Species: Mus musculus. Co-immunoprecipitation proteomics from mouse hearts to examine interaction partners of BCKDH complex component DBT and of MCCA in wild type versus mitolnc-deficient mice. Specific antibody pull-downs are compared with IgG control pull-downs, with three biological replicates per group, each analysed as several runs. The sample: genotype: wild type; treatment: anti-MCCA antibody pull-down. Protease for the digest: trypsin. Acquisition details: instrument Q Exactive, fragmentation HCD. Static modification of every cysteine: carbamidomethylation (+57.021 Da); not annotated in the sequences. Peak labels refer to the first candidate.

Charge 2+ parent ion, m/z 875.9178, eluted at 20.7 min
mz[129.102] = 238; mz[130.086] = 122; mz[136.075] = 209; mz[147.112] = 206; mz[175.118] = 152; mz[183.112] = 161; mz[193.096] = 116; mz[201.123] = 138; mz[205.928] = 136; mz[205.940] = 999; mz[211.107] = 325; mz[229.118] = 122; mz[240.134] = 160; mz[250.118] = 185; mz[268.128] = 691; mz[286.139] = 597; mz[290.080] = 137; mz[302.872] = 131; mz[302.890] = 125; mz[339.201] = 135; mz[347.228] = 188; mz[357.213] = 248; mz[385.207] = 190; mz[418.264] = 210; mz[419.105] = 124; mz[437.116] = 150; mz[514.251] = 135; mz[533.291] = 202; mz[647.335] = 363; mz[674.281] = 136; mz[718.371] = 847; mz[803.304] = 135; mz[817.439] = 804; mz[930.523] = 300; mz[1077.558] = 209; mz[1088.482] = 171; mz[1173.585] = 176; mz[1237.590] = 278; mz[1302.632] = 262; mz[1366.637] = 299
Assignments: y1+ +K = 147.112, y3+ +TV = 347.228, y4+ +A = 418.264, y5+ +D = 533.291, y6+ +N = 647.335, y7+ +A = 718.371, y8+ +V = 817.439, y9+ +I = 930.523, y10+ +M(+15.99) = 1077.558, y11+ +C = 1237.590, y12+ +E = 1366.637, b2+ +(+42.01)-VS = 229.118, b3+ +G = 286.139, b4+ +V = 385.207, b5+ +E = 514.251, b6+ +C = 674.281, y1-H2O+ = 129.102, y1-NH3+ = 130.086, y11-CH4SO+ = 1173.585, y12-CH4SO+ = 1302.632, b2-H2O+ = 211.107, b3-H2O+ = 268.128, b7-H2O+ = 803.304, a2+ = 201.123, a4+ = 357.213, int(EC) = 290.080, int(ECM(+15.99)-H2O) = 419.105, int(ECM(+15.99)) = 437.116
Sequences that fit: {"(+42.01)-VSGVECM(+15.99)IVANDATVK": "high, 90%"}
Precursor error: -3.8 ppm
Intensity explained: 74%
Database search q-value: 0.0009
From protein: Methylcrotonoyl-CoA carboxylase beta chain, mitochondrial (Mccc2, Q3ULD5)
Observed mass: 1749.821 Da